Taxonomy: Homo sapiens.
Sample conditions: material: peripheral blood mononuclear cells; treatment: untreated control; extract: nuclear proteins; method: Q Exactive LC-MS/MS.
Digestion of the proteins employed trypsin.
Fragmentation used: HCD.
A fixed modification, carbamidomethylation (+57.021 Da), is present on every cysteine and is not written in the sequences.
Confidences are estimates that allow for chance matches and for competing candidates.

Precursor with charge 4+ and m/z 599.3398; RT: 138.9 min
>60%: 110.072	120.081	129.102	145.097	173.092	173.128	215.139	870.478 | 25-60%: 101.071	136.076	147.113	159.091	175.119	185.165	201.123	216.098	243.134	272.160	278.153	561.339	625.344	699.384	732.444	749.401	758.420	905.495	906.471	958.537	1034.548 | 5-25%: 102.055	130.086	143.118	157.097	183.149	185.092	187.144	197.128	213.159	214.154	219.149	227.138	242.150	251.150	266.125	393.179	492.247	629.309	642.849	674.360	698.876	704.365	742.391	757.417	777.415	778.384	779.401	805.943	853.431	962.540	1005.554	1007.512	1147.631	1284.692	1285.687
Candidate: TAVISIGNQLLHLKETDTATLR - very strong
Modifications: none; Mass error: +0.9 ppm; Matched intensity: 31%; Organism: Homo sapiens; Order not fixed by the main ion series: T1-A2, S5-I6, G7-L11, K14-E15, T16-D17, T18-L21
Interpreted peaks: 101.071 (Imm-Q); 102.055 (Imm-E); 110.072 (Imm-H); 145.097 (a2); 173.092 (b2); 175.119 (y1); 272.160 (b3); 561.339 (y5); 642.849 (y11 2+); 777.415 (y7); 905.495 (y16 2+); 1005.554 (y18 2+); 1034.548 (y9); 1147.631 (y10); 1284.692 (y11); 1285.687 (y11 isotope)